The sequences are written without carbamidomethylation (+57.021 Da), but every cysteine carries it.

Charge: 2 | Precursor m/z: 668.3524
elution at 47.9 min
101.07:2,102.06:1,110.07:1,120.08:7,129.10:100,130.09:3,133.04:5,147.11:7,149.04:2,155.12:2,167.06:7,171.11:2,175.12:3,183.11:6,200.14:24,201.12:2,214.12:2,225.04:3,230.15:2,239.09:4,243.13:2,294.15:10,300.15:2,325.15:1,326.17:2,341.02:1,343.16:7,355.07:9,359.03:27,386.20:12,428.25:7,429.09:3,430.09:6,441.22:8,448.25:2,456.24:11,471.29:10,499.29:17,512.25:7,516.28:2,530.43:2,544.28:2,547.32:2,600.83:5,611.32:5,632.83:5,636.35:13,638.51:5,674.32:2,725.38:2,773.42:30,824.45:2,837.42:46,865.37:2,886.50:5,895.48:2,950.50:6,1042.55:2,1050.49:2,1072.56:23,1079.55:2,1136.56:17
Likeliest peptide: AKGEIPEVAFM[+15.9949]K, almost certain, 99%
Chemical formula: C60H98N14O18S
Theoretical neutral mass: 1334.6904 Da
Mass error: -0.1 ppm
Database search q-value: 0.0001
Neutral mass: 1334.690 Da
Residues whose order the peaks leave open: P6-E7
Peak assignments: {"imm. E": 102.06, "imm. F": 120.08, "y1-H2O": 129.10, "y1-NH3": 130.09, "y1": 147.11, "b2-NH3": 183.11, "b2": 200.14, "y2-CH4SO": 230.15, "y2": 294.15, "GEI internal": 300.15, "PEV internal": 326.17, "b4": 386.20, "KGEI internal": 428.25, "y3": 441.22, "y4-CH4SO": 448.25, "a5": 471.29, "b5": 499.29, "y4": 512.25, "PEVAF internal": 544.28, "y5-CH4SO": 547.32, "y11-CH4SO(2+)": 600.83, "y5": 611.32, "y11(2+)": 632.83, "p-CH4SO(2+)": 636.35, "b7": 725.38, "y7-CH4SO": 773.42, "b8": 824.45, "y7": 837.42, "y8-CH4SO": 886.50, "b9": 895.48, "y8": 950.50, "b10": 1042.55, "y10-CH4SO": 1072.56, "y9": 1079.55, "y10": 1136.56}

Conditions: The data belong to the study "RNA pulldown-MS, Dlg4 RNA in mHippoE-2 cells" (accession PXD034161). The sample was taken from Mus musculus. Peptides were produced with trypsin as the protease. These spectra were measured on Q Exactive HF.